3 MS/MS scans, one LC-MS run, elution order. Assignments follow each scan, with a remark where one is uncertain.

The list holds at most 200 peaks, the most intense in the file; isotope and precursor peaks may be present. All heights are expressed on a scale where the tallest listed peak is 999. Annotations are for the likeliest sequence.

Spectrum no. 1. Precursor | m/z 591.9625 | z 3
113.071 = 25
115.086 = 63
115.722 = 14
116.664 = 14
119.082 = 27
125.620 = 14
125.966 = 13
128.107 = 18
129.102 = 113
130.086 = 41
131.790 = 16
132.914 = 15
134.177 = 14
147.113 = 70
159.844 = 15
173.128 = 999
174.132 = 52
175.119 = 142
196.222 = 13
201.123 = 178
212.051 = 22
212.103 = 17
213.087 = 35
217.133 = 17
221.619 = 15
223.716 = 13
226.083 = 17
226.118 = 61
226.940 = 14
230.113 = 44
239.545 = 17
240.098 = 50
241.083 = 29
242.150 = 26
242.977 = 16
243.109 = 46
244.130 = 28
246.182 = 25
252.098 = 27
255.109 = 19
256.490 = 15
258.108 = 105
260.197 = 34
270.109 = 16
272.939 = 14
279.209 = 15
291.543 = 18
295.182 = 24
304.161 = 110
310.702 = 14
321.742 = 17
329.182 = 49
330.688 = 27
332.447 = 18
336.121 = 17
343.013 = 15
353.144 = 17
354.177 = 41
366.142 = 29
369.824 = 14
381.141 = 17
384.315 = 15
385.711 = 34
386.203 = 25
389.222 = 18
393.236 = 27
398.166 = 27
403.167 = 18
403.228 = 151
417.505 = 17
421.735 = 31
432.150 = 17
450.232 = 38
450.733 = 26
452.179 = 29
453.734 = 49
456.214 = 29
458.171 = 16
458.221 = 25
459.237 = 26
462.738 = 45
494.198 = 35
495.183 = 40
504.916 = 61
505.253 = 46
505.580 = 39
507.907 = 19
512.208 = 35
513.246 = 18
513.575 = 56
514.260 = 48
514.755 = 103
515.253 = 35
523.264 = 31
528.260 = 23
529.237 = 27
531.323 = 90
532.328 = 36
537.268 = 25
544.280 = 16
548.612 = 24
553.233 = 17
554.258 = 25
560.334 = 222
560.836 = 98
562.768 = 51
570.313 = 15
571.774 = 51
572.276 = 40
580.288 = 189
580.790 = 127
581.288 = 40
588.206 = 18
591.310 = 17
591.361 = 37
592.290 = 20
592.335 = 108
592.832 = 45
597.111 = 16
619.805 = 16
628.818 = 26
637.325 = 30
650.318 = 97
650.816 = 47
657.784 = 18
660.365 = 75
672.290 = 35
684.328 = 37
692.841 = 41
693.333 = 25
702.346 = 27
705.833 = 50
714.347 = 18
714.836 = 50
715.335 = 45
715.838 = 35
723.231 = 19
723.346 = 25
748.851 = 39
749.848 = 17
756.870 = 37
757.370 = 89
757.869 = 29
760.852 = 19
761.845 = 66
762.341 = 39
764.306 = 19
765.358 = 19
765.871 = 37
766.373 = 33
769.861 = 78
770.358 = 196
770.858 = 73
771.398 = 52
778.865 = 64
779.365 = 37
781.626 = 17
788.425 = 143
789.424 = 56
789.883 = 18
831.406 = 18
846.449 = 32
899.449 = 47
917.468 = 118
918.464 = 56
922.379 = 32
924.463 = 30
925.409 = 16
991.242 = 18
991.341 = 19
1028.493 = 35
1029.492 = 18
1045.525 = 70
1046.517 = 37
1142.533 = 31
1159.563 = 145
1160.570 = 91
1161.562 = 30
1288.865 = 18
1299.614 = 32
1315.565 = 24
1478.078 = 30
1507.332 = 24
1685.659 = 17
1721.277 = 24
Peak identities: 175.119 = y1, 304.161 = y2, 403.228 = y3, 531.323 = y4, 660.365 = y5, 330.688 = y5^2+, 788.425 = y6, 917.468 = y7, 459.237 = y7^2+, 1045.525 = y8, 523.264 = y8^2+, 1159.563 = y9, 580.288 = y9^2+, 723.346 = y11^2+, 201.123 = b2, 329.182 = b3, 458.221 = b4, 386.203 = y3-NH3, 771.398 = y6-NH3, 385.711 = y6-H2O^2+, 899.449 = y7-H2O, 450.232 = y7-H2O^2+, 1028.493 = y8-NH3, 514.260 = y8-H2O^2+, 514.755 = y8-NH3^2+, 1142.533 = y9-NH3, 571.774 = y9-NH3^2+, 650.318 = y10-NH3^2+, 714.347 = y11-H2O^2+, 714.836 = y11-NH3^2+, 778.865 = y12-NH3^2+, 173.128 = a2, 230.113 = int(QE-CO), 240.098 = int(QE-H2O), 242.150 = int(LQ), 243.109 = int(NQ), 258.108 = int(QE), 529.237 = int(QER[Deamidated]N), 174.132 = a2 13C, 450.733 = y7-H2O^2+ 13C, 515.253 = y8-NH3^2+ 13C, 532.328 = y4 13C, 572.276 = y9-NH3^2+ 13C, 580.790 = y9^2+ 13C, 581.288 = y9^2+ 13C2, 650.816 = y10-NH3^2+ 13C, 715.335 = y11-NH3^2+ 13C, 715.838 = y11-NH3^2+ 13C2, 779.365 = y12-NH3^2+ 13C, 789.424 = y6 13C, 918.464 = y7 13C, 1029.492 = y8-NH3 13C, 1160.570 = y9 13C
Candidates: {"SLQER[Deamidated]NQEQEKVER": "secure"}
Measured neutral mass: 1772.866 Da; Order taken from the database: S1-L2

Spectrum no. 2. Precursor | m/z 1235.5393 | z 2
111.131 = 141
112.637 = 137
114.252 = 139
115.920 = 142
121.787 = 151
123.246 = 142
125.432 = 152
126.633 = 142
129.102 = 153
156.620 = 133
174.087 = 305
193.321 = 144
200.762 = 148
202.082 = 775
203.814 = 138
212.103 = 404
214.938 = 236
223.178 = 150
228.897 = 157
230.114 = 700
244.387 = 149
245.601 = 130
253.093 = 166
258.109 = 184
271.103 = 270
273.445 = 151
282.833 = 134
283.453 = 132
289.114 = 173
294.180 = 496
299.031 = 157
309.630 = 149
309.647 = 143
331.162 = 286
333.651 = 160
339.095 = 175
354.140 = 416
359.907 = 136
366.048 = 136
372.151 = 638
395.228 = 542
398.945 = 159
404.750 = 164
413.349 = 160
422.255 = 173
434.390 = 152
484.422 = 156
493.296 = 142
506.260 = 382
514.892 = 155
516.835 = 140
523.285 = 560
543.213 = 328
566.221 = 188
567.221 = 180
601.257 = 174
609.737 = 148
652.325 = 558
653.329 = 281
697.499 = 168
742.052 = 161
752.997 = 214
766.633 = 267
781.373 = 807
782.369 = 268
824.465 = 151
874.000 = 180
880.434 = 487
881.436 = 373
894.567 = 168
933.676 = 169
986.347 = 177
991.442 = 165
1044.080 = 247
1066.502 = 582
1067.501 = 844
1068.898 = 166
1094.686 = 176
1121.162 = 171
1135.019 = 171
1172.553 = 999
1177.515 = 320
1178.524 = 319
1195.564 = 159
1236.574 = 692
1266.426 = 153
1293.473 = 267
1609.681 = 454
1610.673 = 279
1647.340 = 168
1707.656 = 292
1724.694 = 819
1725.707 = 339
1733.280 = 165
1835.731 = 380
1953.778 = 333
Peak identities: 294.180 = y2, 395.228 = y3, 523.285 = y4, 652.325 = y5, 781.373 = y6, 880.434 = y7, 1066.502 = y9, 1195.564 = y10, 1609.681 = y14, 202.082 = b2, 289.114 = b3, 129.102 = y1-H2O, 506.260 = y4-NH3, 1177.515 = y10-H2O, 271.103 = b3-H2O, 372.151 = b4-H2O, 601.257 = b6-H2O, 174.087 = a2, 331.162 = int(TQT), 653.329 = y5 13C, 881.436 = y7 13C, 1178.524 = y10-H2O 13C, 1610.673 = y14 13C
Candidates: {"NSSTQTQNGNENQ[Deamidated]GEVEEQTFK": "uncertain", "NSSTQTQNGN[Deamidated]ENQGEVEEQTFK": "outside chance", "NSSTQTQNGNEN[Deamidated]QGEVEEQTFK": "outside chance", "NSSTQTQN[Deamidated]GNENQGEVEEQTFK": "outside chance"}
Positional isomers that this scan does not fully resolve.
Protein's organism: Homo sapiens; Measured neutral mass: 2469.064 Da

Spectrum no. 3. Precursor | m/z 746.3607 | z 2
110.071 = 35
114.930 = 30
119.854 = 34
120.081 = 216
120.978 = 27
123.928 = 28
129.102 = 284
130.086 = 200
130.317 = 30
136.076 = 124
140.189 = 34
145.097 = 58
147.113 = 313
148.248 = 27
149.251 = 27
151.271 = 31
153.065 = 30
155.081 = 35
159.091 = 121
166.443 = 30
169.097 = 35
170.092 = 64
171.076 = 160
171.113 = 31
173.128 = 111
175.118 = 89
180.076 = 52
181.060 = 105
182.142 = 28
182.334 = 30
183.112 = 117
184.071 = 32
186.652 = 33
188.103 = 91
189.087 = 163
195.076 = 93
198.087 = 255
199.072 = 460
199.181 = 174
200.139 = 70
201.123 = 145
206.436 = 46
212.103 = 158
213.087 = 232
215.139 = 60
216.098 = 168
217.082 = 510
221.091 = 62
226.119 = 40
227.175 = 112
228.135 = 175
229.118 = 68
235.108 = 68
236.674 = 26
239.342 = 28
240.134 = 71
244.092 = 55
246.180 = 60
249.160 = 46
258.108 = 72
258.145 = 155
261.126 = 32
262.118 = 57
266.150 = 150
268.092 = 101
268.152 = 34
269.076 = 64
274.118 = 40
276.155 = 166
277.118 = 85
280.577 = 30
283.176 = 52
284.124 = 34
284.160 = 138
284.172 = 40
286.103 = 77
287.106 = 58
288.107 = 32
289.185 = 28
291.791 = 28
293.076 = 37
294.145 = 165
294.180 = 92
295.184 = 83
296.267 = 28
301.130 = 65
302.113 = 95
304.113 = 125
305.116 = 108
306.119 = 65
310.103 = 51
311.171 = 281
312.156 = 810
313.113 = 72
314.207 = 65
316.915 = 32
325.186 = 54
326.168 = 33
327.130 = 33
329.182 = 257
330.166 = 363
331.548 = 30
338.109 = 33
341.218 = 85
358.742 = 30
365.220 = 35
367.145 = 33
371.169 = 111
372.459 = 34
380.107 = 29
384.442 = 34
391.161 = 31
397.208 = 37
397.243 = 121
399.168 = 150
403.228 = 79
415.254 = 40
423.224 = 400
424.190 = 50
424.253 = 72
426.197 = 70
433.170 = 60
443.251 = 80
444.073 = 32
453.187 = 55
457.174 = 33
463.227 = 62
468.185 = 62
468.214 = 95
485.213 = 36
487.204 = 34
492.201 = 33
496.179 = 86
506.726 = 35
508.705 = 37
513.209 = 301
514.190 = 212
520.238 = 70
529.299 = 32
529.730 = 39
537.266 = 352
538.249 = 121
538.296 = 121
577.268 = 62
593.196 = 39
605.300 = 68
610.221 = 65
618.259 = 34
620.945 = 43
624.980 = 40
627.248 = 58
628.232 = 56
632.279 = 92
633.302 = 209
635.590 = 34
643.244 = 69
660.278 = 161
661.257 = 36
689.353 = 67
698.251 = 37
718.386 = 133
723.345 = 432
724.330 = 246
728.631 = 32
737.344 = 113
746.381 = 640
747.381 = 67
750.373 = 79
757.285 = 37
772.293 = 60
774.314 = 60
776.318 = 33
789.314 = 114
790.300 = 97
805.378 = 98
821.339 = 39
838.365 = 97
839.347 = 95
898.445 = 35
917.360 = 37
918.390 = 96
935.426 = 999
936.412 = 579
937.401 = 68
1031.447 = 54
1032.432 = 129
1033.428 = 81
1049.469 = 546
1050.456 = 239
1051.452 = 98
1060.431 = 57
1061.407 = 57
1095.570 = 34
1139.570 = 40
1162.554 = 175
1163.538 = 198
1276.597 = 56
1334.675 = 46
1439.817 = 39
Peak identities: 147.113 = y1, 276.155 = y2, 423.224 = y3, 537.266 = y4, 723.345 = y5, 838.365 = y6, 935.426 = y7, 468.214 = y7^2+, 1049.469 = y8, 1162.554 = y9, 217.082 = b2, 330.166 = b3, 443.251 = b4, 129.102 = y1-H2O, 130.086 = y1-NH3, 258.145 = y2-H2O, 520.238 = y4-NH3, 821.339 = y6-NH3, 199.072 = b2-H2O, 312.156 = b3-H2O, 189.087 = a2, 415.254 = a4, 173.128 = int(SI-CO), 183.112 = int(SI-H2O), 199.181 = int(II-CO), 200.139 = int(IN-CO), 201.123 = int(SI), 212.103 = int(NP), 213.087 = int(PD), 227.175 = int(II), 228.135 = int(IN), 262.118 = int(NF), 274.118 = int(DW-CO), 277.118 = int(FE), 301.130 = int(WN), 302.113 = int(DW), 314.207 = int(SII), 325.186 = int(INP), 327.130 = int(NPD), 341.218 = int(IIN), 391.161 = int(NFE), 399.168 = int(PDW), 513.209 = int(NPDW), 660.278 = int(PDWNF), 120.081 = imm(F), 159.091 = imm(W)
Candidates: {"Q[Deamidated]SIINPDWNFEK": "uncertain", "QSIIN[Deamidated]PDWNFEK": "outside chance", "QSIINPDWNFEK at M+1": "outside chance", "QSIINPDWN[Deamidated]FEK": "outside chance"}
Protein's organism: Homo sapiens; Measured neutral mass: 1490.707 Da

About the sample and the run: Taxon: Homo sapiens. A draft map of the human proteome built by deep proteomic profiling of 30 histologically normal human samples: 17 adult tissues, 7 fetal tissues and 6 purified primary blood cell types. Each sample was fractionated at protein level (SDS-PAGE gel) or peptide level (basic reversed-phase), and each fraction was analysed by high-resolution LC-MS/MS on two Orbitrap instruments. Experimental condition: clinical group: histologically normal; time: adult; material: retina; extract: basic reversed-phase peptide fractionation; method: basic reversed-phase fractionation, LTQ Orbitrap Elite; fraction: 09. Cleaved with trypsin. Acquired with HCD fragmentation.